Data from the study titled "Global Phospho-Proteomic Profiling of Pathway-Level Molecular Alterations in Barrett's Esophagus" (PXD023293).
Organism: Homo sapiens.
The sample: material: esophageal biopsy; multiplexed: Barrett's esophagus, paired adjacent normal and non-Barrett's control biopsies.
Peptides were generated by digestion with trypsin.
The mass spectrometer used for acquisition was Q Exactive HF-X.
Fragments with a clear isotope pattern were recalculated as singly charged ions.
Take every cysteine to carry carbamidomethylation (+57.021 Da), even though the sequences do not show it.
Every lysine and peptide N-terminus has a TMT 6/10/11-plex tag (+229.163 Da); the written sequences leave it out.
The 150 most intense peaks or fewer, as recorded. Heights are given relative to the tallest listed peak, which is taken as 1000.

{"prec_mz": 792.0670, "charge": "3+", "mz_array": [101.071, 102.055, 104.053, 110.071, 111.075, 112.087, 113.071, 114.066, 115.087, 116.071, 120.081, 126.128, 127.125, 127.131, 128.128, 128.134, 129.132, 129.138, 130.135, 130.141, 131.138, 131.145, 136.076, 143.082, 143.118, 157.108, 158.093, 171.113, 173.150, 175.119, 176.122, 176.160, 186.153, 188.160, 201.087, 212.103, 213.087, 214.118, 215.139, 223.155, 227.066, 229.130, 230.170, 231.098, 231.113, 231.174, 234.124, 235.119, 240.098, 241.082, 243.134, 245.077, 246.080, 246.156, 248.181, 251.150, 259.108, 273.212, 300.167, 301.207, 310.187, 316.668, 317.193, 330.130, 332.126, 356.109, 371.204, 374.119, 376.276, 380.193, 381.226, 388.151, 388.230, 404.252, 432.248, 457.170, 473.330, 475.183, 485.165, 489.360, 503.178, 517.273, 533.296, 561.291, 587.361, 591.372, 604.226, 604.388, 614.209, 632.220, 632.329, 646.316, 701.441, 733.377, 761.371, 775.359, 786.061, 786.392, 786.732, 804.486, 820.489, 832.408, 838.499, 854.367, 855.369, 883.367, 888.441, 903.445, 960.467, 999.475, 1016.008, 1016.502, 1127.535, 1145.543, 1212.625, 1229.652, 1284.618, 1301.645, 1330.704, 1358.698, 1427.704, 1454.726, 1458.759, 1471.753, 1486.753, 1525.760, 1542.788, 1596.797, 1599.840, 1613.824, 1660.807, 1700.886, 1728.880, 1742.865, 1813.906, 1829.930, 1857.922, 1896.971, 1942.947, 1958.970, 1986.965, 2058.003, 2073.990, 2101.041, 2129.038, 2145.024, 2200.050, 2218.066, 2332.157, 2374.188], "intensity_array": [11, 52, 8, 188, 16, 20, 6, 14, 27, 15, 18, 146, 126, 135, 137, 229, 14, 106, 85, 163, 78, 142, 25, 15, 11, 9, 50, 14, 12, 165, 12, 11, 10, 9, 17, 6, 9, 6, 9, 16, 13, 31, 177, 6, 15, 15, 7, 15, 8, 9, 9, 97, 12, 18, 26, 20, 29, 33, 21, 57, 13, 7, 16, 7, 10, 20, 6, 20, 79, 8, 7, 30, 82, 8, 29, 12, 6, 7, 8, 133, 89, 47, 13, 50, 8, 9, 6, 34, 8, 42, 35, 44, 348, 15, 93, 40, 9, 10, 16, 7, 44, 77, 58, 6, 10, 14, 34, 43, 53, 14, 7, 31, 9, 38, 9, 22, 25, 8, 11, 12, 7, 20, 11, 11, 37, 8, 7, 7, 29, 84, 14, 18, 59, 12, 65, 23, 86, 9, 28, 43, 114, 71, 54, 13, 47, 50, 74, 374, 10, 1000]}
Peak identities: 175.12 y_1 +R; 246.16 y_2 +A; 317.19 y_3 +A; 388.23 y_4 +A; 517.27 y_5 +E; 646.32 y_6 +E; 775.36 y_7 +E; 888.44 y_8 +L; 1016.50 y_9 +Q; 1145.54 y_10 +E; 1301.65 y_11 +R; 1471.75 y_13 +GL; 1542.79 y_14 +A; 1613.82 y_15 +A; 1742.87 y_16 +E; 1813.91 y_17 +A; 1942.95 y_18 +E; 2073.99 y_19 +M; 301.21 b_1 +A; 432.25 b_2 +M; 561.29 b_3 +E; 632.33 b_4 +A; 761.37 b_5 +E; 832.41 b_6 +A; 903.45 b_7 +A; 960.47 b_8 +G; 1229.65 b_10 +LR; 1358.70 b_11 +E; 1486.75 b_12 +Q; 1599.84 b_13 +L; 1728.88 b_14 +E; 1857.92 b_15 +E; 1986.97 b_16 +E; 2058.00 b_17 +A; 2129.04 b_18 +A; 157.11 y_1-18; 158.09 y_1-17; 229.13 y_2-17; 300.17 y_3-17; 371.20 y_4-17; 999.48 y_9-17; 1127.54 y_10-18; 1284.62 y_11-17; 1454.73 y_13-17; 1525.76 y_14-17; 1596.80 y_15-17; 1212.63 b_10-17; 273.21 a_1; 404.25 a_2; 533.30 a_3; 733.38 a_5; 1330.70 a_11; 1458.76 a_12; 1700.89 a_14; 1829.93 a_15; 1958.97 a_16; 2101.04 a_18; 786.06 precursor-18^3; 2374.19 precursor; 214.12 internal AAA; 330.13 internal EAE; 332.13 internal MEA; 101.07 Q immonium; 102.06 E immonium; 104.05 M immonium; 112.09 R-17 immonium; 230.17 whole tag; 126.13 tag reporter; 127.13 tag reporter; 127.13 tag reporter; 128.13 tag reporter; 128.13 tag reporter; 129.13 tag reporter; 129.14 tag reporter; 130.14 tag reporter; 130.14 tag reporter; 131.14 tag reporter; 131.15 tag reporter; 176.12 y_1+i; 231.17 whole tag+i; 786.39 precursor-18^3+i; 786.73 precursor-18^3+2i
Proposed peptide: AMEAEAAGLREQLEEEAAAR
Confidence: 0.99
Chemical formula: C95[13C]4H165N28[15N]O36S
Calculated monoisotopic mass: 2373.1797 Da
Cleavages seen: 19 of 19
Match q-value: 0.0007
Source protein: Myosin-14 (MYH14, Q7Z406)
Location: 1357-1376
Taxon: Homo sapiens
Observed mass: 2373.179 Da